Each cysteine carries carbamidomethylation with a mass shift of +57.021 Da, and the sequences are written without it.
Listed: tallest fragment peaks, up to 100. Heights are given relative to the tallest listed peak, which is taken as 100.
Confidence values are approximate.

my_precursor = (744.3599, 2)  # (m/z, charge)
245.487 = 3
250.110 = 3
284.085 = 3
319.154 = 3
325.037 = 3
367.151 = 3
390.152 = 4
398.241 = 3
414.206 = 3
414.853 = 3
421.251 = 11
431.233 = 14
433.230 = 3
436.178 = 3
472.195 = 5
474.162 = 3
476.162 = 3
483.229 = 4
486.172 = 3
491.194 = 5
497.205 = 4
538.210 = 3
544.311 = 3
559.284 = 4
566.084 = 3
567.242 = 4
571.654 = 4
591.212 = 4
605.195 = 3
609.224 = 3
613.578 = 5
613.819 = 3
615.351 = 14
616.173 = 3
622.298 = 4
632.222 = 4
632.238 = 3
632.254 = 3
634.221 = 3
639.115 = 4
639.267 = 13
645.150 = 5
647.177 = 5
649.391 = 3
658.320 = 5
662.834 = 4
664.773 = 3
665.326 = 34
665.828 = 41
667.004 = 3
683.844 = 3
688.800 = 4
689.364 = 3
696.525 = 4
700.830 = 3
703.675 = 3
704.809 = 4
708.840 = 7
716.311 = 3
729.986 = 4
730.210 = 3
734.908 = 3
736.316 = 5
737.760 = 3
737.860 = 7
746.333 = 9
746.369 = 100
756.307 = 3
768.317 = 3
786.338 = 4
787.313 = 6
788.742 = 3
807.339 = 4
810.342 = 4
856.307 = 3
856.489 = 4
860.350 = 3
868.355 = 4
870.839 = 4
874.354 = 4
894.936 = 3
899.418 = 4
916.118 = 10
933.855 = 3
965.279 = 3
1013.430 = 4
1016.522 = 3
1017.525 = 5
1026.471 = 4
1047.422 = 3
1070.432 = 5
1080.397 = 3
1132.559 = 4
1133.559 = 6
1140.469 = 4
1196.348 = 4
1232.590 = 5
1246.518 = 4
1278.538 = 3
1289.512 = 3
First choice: ASPTN(deam)CIQAIAANR
Confidence: almost certain, 98%
Modifications: deamidation on N5
Calculated mass: 1486.7198 Da
Error: -9.8 ppm
Matched intensity: 23%
Cleavages seen: 8 of 13
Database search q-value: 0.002
Precursor neutral mass: 1486.705 Da
Peak labels: 414.206 y4-NH3; 431.233 y4; 472.195 b5; 544.311 y5; 615.351 y6; 632.222 b6; 665.326 y12(2+); 665.828 y12(2+)+i; 708.840 y13(2+); 856.489 y8; 1016.522 y9; 1232.590 y11

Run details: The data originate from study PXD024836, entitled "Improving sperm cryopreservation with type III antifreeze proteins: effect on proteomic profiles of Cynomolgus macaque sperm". The study asks how antifreeze protein III (AFP III) protects cynomolgus macaque sperm during cryopreservation. Sperm proteomes of three groups were compared: fresh sperm, sperm frozen-thawed without AFP III, and sperm frozen-thawed with 0.1 µg/ml AFP III. Conditions of this sample: organism: Macaca fascicularis; material: sperm. Cleaved with trypsin. MS/MS acquired on timsTOF Pro.